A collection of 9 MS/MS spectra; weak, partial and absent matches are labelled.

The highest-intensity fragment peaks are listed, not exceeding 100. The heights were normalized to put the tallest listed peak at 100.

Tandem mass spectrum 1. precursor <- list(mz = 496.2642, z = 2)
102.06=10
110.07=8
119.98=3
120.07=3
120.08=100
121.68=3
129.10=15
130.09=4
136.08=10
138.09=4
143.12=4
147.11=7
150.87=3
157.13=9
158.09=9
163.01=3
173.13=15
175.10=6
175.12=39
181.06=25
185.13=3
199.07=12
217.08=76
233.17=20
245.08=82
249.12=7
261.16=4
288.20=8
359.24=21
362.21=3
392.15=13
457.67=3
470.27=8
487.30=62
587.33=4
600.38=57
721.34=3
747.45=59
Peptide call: DEFLQAIR
Posterior probability: 0.99
Precursor mass error: +0.4 ppm
Assigned peaks: 102.06 is imm(E); 120.08 is imm(F); 157.13 is int AI-28; 158.09 is y1-17; 175.12 is y1; 185.13 is int AI; 217.08 is a2; 245.08 is b2; 288.20 is y2; 359.24 is y3; 392.15 is b3; 470.27 is y4-17; 487.30 is y4; 600.38 is y5; 747.45 is y6

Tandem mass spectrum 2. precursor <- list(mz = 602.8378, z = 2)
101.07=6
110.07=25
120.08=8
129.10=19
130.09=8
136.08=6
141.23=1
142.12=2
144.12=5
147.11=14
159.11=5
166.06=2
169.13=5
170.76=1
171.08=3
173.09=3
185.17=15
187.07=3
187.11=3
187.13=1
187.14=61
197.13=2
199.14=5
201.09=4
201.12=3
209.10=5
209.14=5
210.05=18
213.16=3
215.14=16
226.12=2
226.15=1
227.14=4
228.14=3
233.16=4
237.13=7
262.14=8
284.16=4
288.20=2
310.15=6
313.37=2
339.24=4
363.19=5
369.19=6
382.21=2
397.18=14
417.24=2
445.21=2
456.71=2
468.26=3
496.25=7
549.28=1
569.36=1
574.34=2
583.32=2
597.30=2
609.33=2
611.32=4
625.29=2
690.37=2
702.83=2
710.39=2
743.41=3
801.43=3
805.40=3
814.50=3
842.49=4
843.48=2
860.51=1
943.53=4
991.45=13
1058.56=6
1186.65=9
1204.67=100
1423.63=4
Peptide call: RLWISSVTDK
Posterior probability: 0.90
Precursor mass error: -0.1 ppm
Assigned peaks: 129.10 is y1-18; 130.09 is y1-17; 147.11 is y1; 262.14 is y2; 310.15 is y6-17^2+; 363.19 is y3; 549.28 is y5; 569.36 is b4; 743.41 is b6; 814.50 is a7; 842.49 is b7; 943.53 is b8; 1058.56 is b9; 1204.67 is p

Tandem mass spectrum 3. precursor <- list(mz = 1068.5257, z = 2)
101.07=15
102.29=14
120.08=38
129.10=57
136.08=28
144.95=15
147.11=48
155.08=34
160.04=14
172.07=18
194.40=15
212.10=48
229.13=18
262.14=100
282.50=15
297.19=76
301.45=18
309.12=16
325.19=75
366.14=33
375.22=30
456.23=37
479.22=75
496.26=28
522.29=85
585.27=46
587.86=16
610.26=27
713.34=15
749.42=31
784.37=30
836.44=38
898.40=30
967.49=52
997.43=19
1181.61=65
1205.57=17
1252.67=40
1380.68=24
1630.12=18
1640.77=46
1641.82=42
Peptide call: GNPGGLMEQAITMSNLFIDK
Posterior probability: 0.98
Precursor mass error: -1.1 ppm
Assigned peaks: 101.07 is imm(Q); 120.08 is imm(F); 129.10 is y1-18; 147.11 is y1; 155.08 is int PG; 172.07 is b2; 212.10 is int NP; 262.14 is y2; 309.12 is b4-17; 325.19 is int PGGL; 366.14 is b5-17; 375.22 is y3; 456.23 is int PGGLM; 479.22 is b6-17; 496.26 is b6; 522.29 is y4; 610.26 is b7-17; 749.42 is y6; 836.44 is y7; 967.49 is y8; 1181.61 is y10; 1252.67 is y11; 1640.77 is y14

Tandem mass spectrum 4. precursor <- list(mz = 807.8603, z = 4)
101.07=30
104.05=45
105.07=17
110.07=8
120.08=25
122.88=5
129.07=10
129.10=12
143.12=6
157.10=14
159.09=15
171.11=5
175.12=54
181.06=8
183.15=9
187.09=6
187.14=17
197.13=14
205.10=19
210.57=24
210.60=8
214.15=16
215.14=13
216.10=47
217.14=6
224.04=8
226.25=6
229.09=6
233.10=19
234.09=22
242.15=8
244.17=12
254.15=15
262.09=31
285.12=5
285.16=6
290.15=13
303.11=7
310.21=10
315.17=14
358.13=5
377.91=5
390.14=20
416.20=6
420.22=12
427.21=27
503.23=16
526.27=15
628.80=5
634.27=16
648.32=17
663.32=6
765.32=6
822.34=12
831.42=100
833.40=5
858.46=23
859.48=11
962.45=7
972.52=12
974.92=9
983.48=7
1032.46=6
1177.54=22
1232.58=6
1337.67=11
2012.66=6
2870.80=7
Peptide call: SC[+71.0371]QLMMGITMLDQNNNWNTMPAHVHDR
Posterior probability: 0.90
Assigned peaks: 101.07 is imm(Q); 104.05 is imm(M); 110.07 is imm(H); 143.12 is int GI-28; 159.09 is imm(W); 171.11 is int GI; 175.12 is y1; 187.14 is int IT-28; 197.13 is int IT-18; 205.10 is y3-18^2+; 214.15 is int QL-28; 215.14 is int IT; 216.10 is int NT; 229.09 is int NN; 233.10 is int TM; 234.09 is a2; 242.15 is int QL; 262.09 is b2; 290.15 is y2; 303.11 is int C[+71.0371]Q; 390.14 is b3; 427.21 is y3; 503.23 is b4; 526.27 is y4; 634.27 is b5; 663.32 is y5; 765.32 is b6; 822.34 is b7; 831.42 is y7; 962.45 is y8; 974.92 is y16^2+; 1177.54 is y10; 1232.58 is y21^2+

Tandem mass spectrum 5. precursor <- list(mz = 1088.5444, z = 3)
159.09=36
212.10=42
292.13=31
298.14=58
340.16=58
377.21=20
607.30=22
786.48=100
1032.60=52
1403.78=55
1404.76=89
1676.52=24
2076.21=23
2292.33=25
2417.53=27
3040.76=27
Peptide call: QYWMELLDAVTGNPNQPLSSLSLVTETEK
Posterior probability: 0.60
Assigned peaks: 159.09 is imm(W); 292.13 is b2; 340.16 is int PNQ; 377.21 is y3; 607.30 is y5; 1403.78 is y13

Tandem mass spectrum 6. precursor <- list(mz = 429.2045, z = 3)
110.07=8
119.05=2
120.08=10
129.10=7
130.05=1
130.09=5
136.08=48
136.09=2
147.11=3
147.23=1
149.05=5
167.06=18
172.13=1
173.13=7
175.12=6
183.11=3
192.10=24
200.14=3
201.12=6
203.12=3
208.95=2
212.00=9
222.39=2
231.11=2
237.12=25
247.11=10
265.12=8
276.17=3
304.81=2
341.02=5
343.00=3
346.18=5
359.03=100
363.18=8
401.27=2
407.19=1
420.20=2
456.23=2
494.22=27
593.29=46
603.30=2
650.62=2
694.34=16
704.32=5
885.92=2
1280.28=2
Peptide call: (ac)-SSEFVISM(ox)AEK
Posterior probability: 0.90
Precursor mass error: +0.7 ppm
Assigned peaks: 120.08 is imm(F); 129.10 is y1-18; 130.05 is b1; 130.09 is y1-17; 147.11 is y1; 494.22 is y4; 694.34 is y6

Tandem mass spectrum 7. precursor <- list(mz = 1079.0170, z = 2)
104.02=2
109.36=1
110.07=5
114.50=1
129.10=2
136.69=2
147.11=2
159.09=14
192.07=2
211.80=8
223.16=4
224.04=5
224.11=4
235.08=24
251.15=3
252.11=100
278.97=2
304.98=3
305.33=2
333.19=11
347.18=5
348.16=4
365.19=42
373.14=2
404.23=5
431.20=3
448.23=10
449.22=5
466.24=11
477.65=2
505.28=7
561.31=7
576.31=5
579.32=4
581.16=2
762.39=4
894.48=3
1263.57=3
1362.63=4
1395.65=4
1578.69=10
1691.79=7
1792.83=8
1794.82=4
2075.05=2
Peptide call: NHITISEVNEEEWATAWK
Posterior probability: 0.99
Precursor mass error: +0.9 ppm
Assigned peaks: 110.07 is imm(H); 129.10 is y1-18; 147.11 is y1; 159.09 is imm(W); 223.16 is int HI-28; 224.11 is a2; 235.08 is b2-17; 251.15 is int HI; 252.11 is b2; 333.19 is y2; 347.18 is b3-18; 348.16 is b3-17; 365.19 is b3; 373.14 is int NEE; 404.23 is y3; 448.23 is b4-18; 449.22 is b4-17; 466.24 is b4; 505.28 is y4; 561.31 is b5-18; 576.31 is y5; 579.32 is b5; 762.39 is y6; 894.48 is b8; 1263.57 is y10; 1362.63 is y11; 1395.65 is b12; 1578.69 is y13; 1691.79 is y14; 1792.83 is y15

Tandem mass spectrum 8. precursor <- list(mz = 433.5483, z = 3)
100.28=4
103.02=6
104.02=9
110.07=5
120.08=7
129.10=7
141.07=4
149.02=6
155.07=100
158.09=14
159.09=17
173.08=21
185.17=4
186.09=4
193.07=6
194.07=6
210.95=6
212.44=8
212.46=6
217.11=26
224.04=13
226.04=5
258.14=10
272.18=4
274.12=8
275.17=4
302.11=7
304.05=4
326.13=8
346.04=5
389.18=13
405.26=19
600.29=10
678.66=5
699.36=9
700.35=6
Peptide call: NADWIVGMHQK
Posterior probability: 0.90
Precursor mass error: -0.5 ppm
Assigned peaks: 110.07 is imm(H); 129.10 is y1-18; 158.09 is a2; 159.09 is imm(W); 186.09 is b2; 258.14 is y2-17; 275.17 is y2; 600.29 is y5; 699.36 is y6

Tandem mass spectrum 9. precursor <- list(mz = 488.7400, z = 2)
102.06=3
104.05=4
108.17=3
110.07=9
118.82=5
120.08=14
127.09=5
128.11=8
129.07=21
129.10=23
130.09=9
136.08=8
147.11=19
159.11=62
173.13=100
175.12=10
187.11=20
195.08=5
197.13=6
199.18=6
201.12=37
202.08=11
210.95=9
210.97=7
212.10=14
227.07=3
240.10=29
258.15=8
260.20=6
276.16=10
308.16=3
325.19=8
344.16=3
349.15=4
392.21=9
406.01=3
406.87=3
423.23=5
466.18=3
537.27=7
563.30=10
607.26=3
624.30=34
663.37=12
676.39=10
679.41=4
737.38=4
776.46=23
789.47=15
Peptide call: (pyro)-QQISNFEK
Posterior probability: 0.99
Precursor mass error: -0.7 ppm
Assigned peaks: 102.06 is imm(E); 120.08 is imm(F); 129.10 is y1-18; 130.09 is y1-17; 147.11 is y1; 212.10 is a2; 240.10 is b2; 258.15 is y2-18; 276.16 is y2; 325.19 is a3; 423.23 is y3; 537.27 is y4; 624.30 is y5; 737.38 is y6

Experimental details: Source species: Bacillus subtilis subsp. subtilis str. 168. Proteins were proteolysed with trypsin. MS instrument: Q Exactive.